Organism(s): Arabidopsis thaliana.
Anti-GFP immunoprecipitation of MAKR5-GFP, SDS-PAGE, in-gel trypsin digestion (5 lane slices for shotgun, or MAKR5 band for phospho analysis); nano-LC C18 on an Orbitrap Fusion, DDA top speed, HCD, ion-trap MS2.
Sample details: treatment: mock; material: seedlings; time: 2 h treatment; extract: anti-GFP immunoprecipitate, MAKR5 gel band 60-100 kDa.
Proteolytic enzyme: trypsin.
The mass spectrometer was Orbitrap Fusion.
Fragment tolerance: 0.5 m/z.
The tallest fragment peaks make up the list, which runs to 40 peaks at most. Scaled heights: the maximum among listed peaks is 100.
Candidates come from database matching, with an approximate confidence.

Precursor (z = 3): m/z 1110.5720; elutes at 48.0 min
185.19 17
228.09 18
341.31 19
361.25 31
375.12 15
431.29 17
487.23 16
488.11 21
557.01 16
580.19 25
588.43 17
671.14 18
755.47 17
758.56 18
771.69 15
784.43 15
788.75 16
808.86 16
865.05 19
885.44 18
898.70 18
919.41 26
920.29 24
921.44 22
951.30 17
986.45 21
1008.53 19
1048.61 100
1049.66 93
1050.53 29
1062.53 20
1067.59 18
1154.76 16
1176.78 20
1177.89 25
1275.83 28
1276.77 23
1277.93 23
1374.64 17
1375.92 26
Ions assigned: 1048.61 -> y9; 361.25 -> y3; 1275.83 -> y11; 1277.93 -> b11; 1276.77 -> y11 13C; 1176.78 -> y10; 341.31 -> b3; 185.19 -> a2; 1374.64 -> y12; 588.43 -> b5-NH3; 788.75 -> y7
Sequence: LVQTYSVFPNQM[Oxidation]ETSDVVVQPYNSLLTLK [90%]
Mods: oxidation on M12 | Calculated monoisotopic mass: 3328.6901 Da | Precursor mass error: +1.2 ppm | Matched intensity: 33% | Bonds covered: 8 of 28 | Precursor neutral mass: 3328.694 Da